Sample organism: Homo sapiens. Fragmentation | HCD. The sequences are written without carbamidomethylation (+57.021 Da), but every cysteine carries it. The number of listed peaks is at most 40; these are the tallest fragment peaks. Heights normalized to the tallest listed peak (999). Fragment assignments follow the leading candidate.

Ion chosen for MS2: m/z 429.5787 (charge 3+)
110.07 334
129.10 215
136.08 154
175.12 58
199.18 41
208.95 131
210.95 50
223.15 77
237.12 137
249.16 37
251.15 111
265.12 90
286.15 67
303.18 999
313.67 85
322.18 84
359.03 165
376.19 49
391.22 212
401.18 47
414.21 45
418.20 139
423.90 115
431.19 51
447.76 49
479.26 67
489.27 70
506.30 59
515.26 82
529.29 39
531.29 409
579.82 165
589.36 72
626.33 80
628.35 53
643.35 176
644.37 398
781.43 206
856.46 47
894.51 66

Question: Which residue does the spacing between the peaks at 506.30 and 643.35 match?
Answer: Between the peaks lies a gap of 137.05, matching histidine (H), for which the residue mass is 137.06.

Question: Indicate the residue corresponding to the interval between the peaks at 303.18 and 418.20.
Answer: The step is 115.02; aspartate (D) has residue mass 115.03 and matches it.

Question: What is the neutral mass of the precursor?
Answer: The m/z less the proton mass (1.00728), all multiplied by 3, is 1285.714 Da.

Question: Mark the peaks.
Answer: 175.12 is y1+ +R | 303.18 is y2+ +Q | 418.20 is y3+ +D | 531.29 is y4+ +I | 644.37 is y5+ +I | 781.43 is y6+ +H | 391.22 is y6++ | 894.51 is y7+ +I | 447.76 is y7++ | 529.29 is y8++ +Y | 579.82 is y9++ +T | 506.30 is b4+ | 643.35 is b5+ +H | 322.18 is b5++ | 286.15 is y2-NH3+ | 401.18 is y3-NH3+ | 376.19 is b3-NH3+ | 489.27 is b4-NH3+ | 626.33 is b5-NH3+ | 313.67 is b5-NH3++ | 423.90 is precursor-NH3+++ | 223.15 is internal-IH-CO | 237.12 is internal-TY-CO | 251.15 is internal-IH | 265.12 is internal-TY | 414.21 is internal-YIH | 479.26 is internal-HIID | 515.26 is internal-TYIH | 110.07 is Imm-H | 136.08 is Imm-Y

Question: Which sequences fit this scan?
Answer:
#1 KTYIHIIDQR	firm, 99%

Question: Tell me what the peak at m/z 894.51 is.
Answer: The signal at m/z 894.51 corresponds to y7+, namely the last 7 residues (IHIIDQR), charge 1+.